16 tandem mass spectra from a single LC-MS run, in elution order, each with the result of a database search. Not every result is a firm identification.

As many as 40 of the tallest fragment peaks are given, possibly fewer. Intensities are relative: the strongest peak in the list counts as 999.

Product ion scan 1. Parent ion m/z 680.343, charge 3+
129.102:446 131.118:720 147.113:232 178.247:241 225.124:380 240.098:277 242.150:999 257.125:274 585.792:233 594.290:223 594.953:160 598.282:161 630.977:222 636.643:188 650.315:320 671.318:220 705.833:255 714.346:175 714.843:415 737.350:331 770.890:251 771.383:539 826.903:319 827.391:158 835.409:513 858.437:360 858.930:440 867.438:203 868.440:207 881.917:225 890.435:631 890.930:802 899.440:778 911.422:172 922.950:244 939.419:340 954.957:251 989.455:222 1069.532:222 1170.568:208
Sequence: LQQQ(deam)LQETGFKGEEM(ox)KK
Posterior probability: 60%
Competing matches: LQQQLQ(deam)ETGFKGEEM(ox)KK, probability 35%
The doubt is over which residue is modified.
Matched peaks under the best match: 147.113 y_1, 737.350 y_6, 1069.532 y_9, 585.792 y_10²⁺, 650.315 y_11²⁺, 714.346 y_12²⁺, 770.890 y_13²⁺, 835.409 y_14²⁺, 899.440 y_15²⁺, 242.150 b_2, 129.102 y_1-H2O, 705.833 y_12-NH3²⁺, 826.903 y_14-NH3²⁺, 867.438 y_15-CH4SO²⁺, 890.435 y_15-H2O²⁺, 890.930 y_15-NH3²⁺, 954.957 y_16-NH3²⁺, 225.124 b_2-NH3, 257.125 internal QQ

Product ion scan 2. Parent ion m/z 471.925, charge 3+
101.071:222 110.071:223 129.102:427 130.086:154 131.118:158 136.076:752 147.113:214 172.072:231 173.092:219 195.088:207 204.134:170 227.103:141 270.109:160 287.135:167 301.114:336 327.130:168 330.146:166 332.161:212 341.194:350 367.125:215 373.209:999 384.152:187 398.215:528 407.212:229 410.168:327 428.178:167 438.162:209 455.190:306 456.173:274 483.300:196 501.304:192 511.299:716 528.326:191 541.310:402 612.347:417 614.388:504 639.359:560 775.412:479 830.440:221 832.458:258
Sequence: (+26)-RNTLQYASLHGK
Posterior probability: 80%
Competing matches: nothing close
Matched peaks: 147.113 y_1, 204.134 y_2, 341.194 y_3, 541.310 y_5, 612.347 y_6, 775.412 y_7, 398.215 b_3, 511.299 b_4, 639.359 b_5, 129.102 y_1-H2O, 130.086 y_1-NH3, 195.088 internal HG, 101.071 imm(Q), 110.071 imm(H), 136.076 imm(Y)

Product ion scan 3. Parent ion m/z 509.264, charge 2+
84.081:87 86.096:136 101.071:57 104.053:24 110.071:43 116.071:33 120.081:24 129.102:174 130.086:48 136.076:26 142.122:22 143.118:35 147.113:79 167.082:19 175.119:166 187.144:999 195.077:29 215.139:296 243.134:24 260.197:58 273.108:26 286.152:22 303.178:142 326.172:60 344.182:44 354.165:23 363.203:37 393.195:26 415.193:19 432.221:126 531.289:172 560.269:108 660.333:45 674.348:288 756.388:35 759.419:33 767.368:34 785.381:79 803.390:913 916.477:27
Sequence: TLEE(me)VEQR
Posterior probability: 90%
Competing matches: nothing close
Bonds covered: 7 of 7
Matched peaks: 175.119 y_1, 303.178 y_2, 432.221 y_3, 531.289 y_4, 674.348 y_5, 803.390 y_6, 916.477 y_7, 215.139 b_2, 344.182 b_3, 286.152 y_2-NH3, 415.193 y_3-NH3, 785.381 y_6-H2O, 393.195 y_6-H2O²⁺, 326.172 b_3-H2O, 187.144 a_2, 243.134 internal LE, 273.108 internal EE(me), 86.096 imm(L/I), 101.071 imm(Q)

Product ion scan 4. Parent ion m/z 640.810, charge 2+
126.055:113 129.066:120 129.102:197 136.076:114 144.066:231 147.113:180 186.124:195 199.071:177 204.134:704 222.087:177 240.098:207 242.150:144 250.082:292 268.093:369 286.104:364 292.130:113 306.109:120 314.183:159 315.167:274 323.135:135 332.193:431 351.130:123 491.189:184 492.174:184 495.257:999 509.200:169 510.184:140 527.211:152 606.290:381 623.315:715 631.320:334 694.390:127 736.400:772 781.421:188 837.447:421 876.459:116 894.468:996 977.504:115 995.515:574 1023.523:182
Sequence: (ac)-ENTGTLQYQGK
Posterior probability: 85%
Competing matches: nothing close
Bonds covered: 9 of 10
Matched peaks: 147.113 y_1, 204.134 y_2, 332.193 y_3, 495.257 y_4, 623.315 y_5, 736.400 y_6, 837.447 y_7, 894.468 y_8, 995.515 y_9, 286.104 b_2, 129.102 y_1-H2O, 186.124 y_2-H2O, 314.183 y_3-H2O, 315.167 y_3-NH3, 606.290 y_5-NH3, 876.459 y_8-H2O, 977.504 y_9-H2O, 268.093 b_2-H2O, 527.211 b_5-H2O, 144.066 a_1, 242.150 internal LQ, 292.130 internal QY, 136.076 imm(Y)

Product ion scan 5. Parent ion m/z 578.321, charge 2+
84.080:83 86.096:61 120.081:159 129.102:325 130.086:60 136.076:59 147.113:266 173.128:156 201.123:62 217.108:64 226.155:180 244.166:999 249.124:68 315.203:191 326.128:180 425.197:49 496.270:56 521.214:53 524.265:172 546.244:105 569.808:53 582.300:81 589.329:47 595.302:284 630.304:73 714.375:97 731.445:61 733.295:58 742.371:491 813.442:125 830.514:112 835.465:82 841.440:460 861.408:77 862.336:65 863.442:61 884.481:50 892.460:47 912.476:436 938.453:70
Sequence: MH(cam)VVAFVAPK
Posterior probability: 55%
Competing matches: (cam)-MHVVAFVAPK, probability 15%
The doubt is over which residue is modified.
Matched peaks under the best match: 147.113 y_1, 244.166 y_2, 315.203 y_3, 731.445 y_7, 830.514 y_8, 326.128 b_2, 425.197 b_3, 524.265 b_4, 595.302 b_5, 742.371 b_6, 841.440 b_7, 912.476 b_8, 129.102 y_1-H2O, 130.086 y_1-NH3, 226.155 y_2-H2O, 496.270 a_4, 714.375 a_6, 813.442 a_7, 884.481 a_8, 569.808 prec-NH3²⁺, 84.080 imm(K-NH3), 120.081 imm(F)

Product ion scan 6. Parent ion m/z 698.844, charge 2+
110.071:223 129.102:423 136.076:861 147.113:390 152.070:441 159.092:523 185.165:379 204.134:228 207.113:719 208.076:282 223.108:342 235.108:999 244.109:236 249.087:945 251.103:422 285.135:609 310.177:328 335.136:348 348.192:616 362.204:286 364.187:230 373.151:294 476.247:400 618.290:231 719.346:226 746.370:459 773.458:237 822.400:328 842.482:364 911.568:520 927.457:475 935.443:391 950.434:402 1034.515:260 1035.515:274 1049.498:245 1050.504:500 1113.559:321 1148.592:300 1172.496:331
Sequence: AYLVNTGW(ox)NGTGK
Posterior probability: 25%
Competing matches: nothing close
Matched peaks: 147.113 y_1, 204.134 y_2, 362.204 y_4, 476.247 y_5, 950.434 y_9, 1049.498 y_10, 235.108 b_2, 348.192 b_3, 129.102 y_1-H2O, 207.113 a_2, 136.076 imm(Y), 159.092 imm(W)

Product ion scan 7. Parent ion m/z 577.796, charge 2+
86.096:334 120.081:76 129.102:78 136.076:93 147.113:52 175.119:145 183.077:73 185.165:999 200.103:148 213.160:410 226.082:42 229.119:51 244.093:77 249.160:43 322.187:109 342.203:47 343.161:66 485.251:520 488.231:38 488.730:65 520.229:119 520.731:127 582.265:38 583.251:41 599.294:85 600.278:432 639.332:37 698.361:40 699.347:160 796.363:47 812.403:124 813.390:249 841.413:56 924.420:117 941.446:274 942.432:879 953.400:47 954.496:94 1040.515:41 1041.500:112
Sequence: LVENVN(deam)YFR
Posterior probability: 99%
Competing matches: nothing close
Bonds covered: 8 of 8 | Taxon: Prevotella intermedia
Matched peaks: 175.119 y_1, 322.187 y_2, 485.251 y_3, 600.278 y_4, 699.347 y_5, 813.390 y_6, 942.432 y_7, 1041.500 y_8, 213.160 b_2, 342.203 b_3, 582.265 y_4-H2O, 583.251 y_4-NH3, 796.363 y_6-NH3, 924.420 y_7-H2O, 185.165 a_2, 226.082 internal EN-H2O, 229.119 internal VE, 244.093 internal EN, 343.161 internal VEN, 86.096 imm(L/I), 120.081 imm(F), 136.076 imm(Y)

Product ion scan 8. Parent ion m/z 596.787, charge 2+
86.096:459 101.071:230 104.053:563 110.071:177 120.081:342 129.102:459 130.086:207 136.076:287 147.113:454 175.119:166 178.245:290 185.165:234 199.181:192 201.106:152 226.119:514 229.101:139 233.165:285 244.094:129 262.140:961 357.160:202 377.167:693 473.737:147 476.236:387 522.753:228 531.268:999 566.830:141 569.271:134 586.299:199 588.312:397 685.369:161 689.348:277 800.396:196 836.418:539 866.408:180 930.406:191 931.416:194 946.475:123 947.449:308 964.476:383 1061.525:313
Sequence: MPQFNVVN(deam)DK
Posterior probability: 99%
Competing matches: nothing close
Bonds covered: 8 of 9
Matched peaks: 147.113 y_1, 262.140 y_2, 377.167 y_3, 476.236 y_4, 689.348 y_6, 836.418 y_7, 964.476 y_8, 1061.525 y_9, 531.268 y_9²⁺, 229.101 b_2, 357.160 b_3, 129.102 y_1-H2O, 130.086 y_1-NH3, 947.449 y_8-NH3, 473.737 y_8-H2O²⁺, 522.753 y_9-NH3²⁺, 201.106 a_2, 226.119 internal PQ, 586.299 internal PQFNV, 685.369 internal PQFNVV, 101.071 imm(Q), 104.053 imm(M), 120.081 imm(F)

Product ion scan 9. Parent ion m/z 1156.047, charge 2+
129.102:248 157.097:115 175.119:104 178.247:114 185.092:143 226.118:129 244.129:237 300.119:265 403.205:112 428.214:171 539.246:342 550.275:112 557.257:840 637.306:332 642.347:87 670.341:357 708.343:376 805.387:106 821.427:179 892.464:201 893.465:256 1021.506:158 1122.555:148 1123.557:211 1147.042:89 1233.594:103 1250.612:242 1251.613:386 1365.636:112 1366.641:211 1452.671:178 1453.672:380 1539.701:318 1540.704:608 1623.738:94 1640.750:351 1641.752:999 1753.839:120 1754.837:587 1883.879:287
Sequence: SADK(cam)EIASSDQTEALASFNNR
Posterior probability: 60%
Competing matches: nothing close
Matched peaks: 175.119 y_1, 403.205 y_3, 550.275 y_4, 637.306 y_5, 708.343 y_6, 821.427 y_7, 892.464 y_8, 1021.506 y_9, 1122.555 y_10, 1250.612 y_11, 1365.636 y_12, 1452.671 y_13, 1539.701 y_14, 1233.594 y_11-NH3, 1147.042 prec-H2O²⁺

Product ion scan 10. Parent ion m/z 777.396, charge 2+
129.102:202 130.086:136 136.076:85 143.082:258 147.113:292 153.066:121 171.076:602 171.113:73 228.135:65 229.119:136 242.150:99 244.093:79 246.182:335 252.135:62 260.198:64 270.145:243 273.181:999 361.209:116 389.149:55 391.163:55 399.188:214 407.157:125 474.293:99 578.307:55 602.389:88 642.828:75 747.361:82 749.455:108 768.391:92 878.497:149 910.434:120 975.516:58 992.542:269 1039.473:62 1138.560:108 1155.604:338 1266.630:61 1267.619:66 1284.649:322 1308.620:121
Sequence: (ac)-GAVEYNEFKLDVK
Posterior probability: 85%
Competing matches: nothing close
Bonds covered: 11 of 12
Matched peaks: 147.113 y_1, 246.182 y_2, 361.209 y_3, 474.293 y_4, 602.389 y_5, 749.455 y_6, 878.497 y_7, 992.542 y_8, 1155.604 y_9, 578.307 y_9²⁺, 1284.649 y_10, 642.828 y_10²⁺, 171.076 b_2, 270.145 b_3, 399.188 b_4, 1308.620 b_11, 129.102 y_1-H2O, 130.086 y_1-NH3, 975.516 y_8-NH3, 1266.630 y_10-H2O, 1267.619 y_10-NH3, 153.066 b_2-H2O, 252.135 b_3-H2O, 143.082 a_2, 242.150 a_3, 768.391 prec-H2O²⁺, 171.113 internal AV, 229.119 internal VE, 244.093 internal NE, 389.149 internal EYN-H2O, 391.163 internal NEF, 407.157 internal EYN, 136.076 imm(Y)

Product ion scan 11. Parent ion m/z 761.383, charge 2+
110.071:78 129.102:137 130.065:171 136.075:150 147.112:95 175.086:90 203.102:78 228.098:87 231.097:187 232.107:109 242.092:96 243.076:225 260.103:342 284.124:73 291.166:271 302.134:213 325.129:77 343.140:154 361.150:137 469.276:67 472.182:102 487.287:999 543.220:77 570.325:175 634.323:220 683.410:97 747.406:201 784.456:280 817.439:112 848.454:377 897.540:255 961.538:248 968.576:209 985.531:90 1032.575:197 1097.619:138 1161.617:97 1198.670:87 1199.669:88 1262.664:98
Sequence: GW(ox)TEALTLM(ox)PVGSK
Posterior probability: 75%
Competing matches: nothing close
Matched peaks: 147.112 y_1, 291.166 y_3, 487.287 y_5, 634.323 y_6, 747.406 y_7, 848.454 y_8, 961.538 y_9, 1032.575 y_10, 1161.617 y_11, 1262.664 y_12, 260.103 b_2, 361.150 b_3, 129.102 y_1-H2O, 469.276 y_5-H2O, 570.325 y_6-CH4SO, 683.410 y_7-CH4SO, 784.456 y_8-CH4SO, 897.540 y_9-CH4SO, 968.576 y_10-CH4SO, 1097.619 y_11-CH4SO, 1198.670 y_12-CH4SO, 242.092 b_2-H2O, 343.140 b_3-H2O, 472.182 b_4-H2O, 543.220 b_5-H2O, 232.107 a_2, 203.102 internal TE-CO, 231.097 internal TE, 284.124 internal TEA-H2O, 302.134 internal TEA, 1199.669 y_12-CH4SO M+1

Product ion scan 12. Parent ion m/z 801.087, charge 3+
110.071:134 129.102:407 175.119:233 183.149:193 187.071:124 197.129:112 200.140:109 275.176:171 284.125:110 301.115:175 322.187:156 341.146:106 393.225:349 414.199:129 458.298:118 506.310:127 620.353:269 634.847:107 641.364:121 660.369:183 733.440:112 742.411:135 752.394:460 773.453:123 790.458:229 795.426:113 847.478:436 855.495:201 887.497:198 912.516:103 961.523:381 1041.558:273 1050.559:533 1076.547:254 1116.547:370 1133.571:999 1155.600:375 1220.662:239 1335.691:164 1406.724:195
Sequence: KVN(deam)GQLTLGENIGDNGGLNIAFR
Posterior probability: 85%
Competing matches: KVNGQ(deam)LTLGENIGDNGGLNIAFR, probability 5%
The doubt is over which residue is modified.
Bonds covered: 17 of 22
Matched peaks under the best match: 175.119 y_1, 322.187 y_2, 393.225 y_3, 506.310 y_4, 620.353 y_5, 733.440 y_6, 790.458 y_7, 847.478 y_8, 961.523 y_9, 1076.547 y_10, 1133.571 y_11, 641.364 b_6, 742.411 b_7, 855.495 b_8, 912.516 b_9, 1041.558 b_10, 1155.600 b_11, 634.847 b_12²⁺, 1116.547 y_11-NH3, 187.071 internal GE, 301.115 internal N(deam)GQ, 414.199 internal N(deam)GQL

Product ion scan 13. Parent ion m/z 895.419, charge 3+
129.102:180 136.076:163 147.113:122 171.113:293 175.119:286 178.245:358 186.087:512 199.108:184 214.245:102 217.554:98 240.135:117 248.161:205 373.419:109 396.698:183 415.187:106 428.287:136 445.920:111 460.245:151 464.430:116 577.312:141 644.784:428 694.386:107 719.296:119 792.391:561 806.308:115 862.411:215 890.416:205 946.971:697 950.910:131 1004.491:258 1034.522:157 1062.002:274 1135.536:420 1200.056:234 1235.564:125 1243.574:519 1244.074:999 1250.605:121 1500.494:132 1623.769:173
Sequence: TPSEFDDIRPFESEELPE(me)VYDR
Posterior probability: 65%
Competing matches: TPSEFDDIRPFESEELPEVYD(me)R, probability 20%
The doubt is over which residue is modified.
Matched peaks under the best match: 175.119 y_1, 792.391 y_6, 396.698 y_6²⁺, 1034.522 y_8, 1250.605 y_10, 1623.769 y_13, 946.971 y_15²⁺, 1004.491 y_16²⁺, 1062.002 y_17²⁺, 1135.536 y_18²⁺, 1200.056 y_19²⁺, 1243.574 y_20²⁺, 199.108 b_2, 415.187 b_4, 171.113 a_2, 136.076 imm(Y), 1244.074 y_20²⁺ M+1

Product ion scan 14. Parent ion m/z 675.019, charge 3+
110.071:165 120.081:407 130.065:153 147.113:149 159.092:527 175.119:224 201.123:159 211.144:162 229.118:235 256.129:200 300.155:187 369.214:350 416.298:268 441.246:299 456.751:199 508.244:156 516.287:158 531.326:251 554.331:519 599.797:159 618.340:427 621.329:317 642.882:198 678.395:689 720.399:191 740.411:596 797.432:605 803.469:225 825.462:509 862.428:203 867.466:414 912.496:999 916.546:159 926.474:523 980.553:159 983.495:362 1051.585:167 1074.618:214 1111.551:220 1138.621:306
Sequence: (ac)-RIELWGEGQSFFDIKR
Posterior probability: 60%
Competing matches: nothing close
Matched peaks: 175.119 y_1, 416.298 y_3, 531.326 y_4, 678.395 y_5, 825.462 y_6, 912.496 y_7, 456.751 y_7²⁺, 441.246 b_3, 554.331 b_4, 740.411 b_5, 797.432 b_6, 926.474 b_7, 983.495 b_8, 1111.551 b_9, 599.797 b_10²⁺, 201.123 internal DI-CO, 229.118 internal DI, 120.081 imm(F), 159.092 imm(W)

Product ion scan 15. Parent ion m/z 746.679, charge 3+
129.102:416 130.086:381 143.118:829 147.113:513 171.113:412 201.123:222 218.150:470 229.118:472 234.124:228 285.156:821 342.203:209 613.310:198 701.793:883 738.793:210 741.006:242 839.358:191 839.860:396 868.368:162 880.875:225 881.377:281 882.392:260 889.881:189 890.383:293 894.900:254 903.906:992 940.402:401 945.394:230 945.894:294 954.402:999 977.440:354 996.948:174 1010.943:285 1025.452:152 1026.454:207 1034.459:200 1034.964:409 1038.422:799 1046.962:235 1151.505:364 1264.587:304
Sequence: GLNFPIVC(cam)ANYDFAGTELAK, carrying a calcium ion in place of two protons (+37.947 Da) at an undetermined site
Posterior probability: 40%
Competing matches: nothing close
Matched peaks: 147.113 y_1, 218.150 y_2, 903.906 y_16²⁺, 977.440 y_17²⁺, 1034.459 y_18²⁺, 171.113 b_2, 285.156 b_3, 129.102 y_1-H2O, 130.086 y_1-NH3, 201.123 y_2-NH3, 894.900 y_16-H2O²⁺, 1025.452 y_18-H2O²⁺, 143.118 a_2, 741.006 prec-NH3³⁺, 1034.964 y_18²⁺ M+1

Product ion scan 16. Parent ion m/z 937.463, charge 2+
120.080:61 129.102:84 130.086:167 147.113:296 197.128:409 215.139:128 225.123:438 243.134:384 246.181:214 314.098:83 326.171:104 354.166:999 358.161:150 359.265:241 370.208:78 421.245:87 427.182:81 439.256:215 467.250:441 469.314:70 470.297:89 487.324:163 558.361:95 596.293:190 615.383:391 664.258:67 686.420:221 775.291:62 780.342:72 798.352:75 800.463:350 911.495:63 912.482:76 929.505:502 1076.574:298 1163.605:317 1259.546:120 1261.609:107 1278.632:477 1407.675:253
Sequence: EIE(-h2o)LEDSFENAGAQLVK
Posterior probability: 85%
Competing matches: nothing close
Bonds covered: 15 of 16
Matched peaks: 147.113 y_1, 246.181 y_2, 359.265 y_3, 487.324 y_4, 558.361 y_5, 615.383 y_6, 686.420 y_7, 800.463 y_8, 929.505 y_9, 1076.574 y_10, 1163.605 y_11, 1278.632 y_12, 1407.675 y_13, 243.134 b_2, 354.166 b_3, 467.250 b_4, 596.293 b_5, 798.352 b_7, 1259.546 b_11, 129.102 y_1-H2O, 130.086 y_1-NH3, 469.314 y_4-H2O, 470.297 y_4-NH3, 911.495 y_9-H2O, 912.482 y_9-NH3, 1261.609 y_12-NH3, 225.123 b_2-H2O, 780.342 b_7-H2O, 215.139 a_2, 326.171 a_3, 439.256 a_4, 358.161 internal LED, 370.208 internal GAQL, 120.080 imm(F)

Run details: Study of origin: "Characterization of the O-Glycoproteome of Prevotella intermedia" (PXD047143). The biological source of the sample is Prevotella intermedia ATCC 25611 = DSM 20706. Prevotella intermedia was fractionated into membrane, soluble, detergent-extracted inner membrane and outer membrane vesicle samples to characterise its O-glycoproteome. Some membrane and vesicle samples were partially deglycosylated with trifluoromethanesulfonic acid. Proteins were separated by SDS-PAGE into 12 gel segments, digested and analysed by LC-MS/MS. Cleaved with trypsin. Instrument of acquisition: Orbitrap Fusion Lumos.